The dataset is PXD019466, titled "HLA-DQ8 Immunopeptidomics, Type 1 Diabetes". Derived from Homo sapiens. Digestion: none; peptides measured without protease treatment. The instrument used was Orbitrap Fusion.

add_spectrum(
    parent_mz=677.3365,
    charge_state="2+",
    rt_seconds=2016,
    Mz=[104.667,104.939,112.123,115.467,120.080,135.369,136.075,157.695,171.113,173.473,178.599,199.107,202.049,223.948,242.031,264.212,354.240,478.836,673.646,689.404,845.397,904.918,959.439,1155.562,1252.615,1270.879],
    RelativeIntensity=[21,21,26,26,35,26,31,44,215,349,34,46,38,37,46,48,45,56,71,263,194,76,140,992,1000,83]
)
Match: TPPVNPSREIED (90%)
Modified residues: none; Molecular formula: C57H92N16O22; Precursor error: +0.9 ppm; Matched intensity: 65%; Source protein: Calnexin (CANX, P27824); Taxon: Homo sapiens; Observed mass: 1352.658 Da
Explained peaks:
y11 1252.62
y10 1155.56
a2 171.11
y7 845.40
y8 959.44
b2 199.11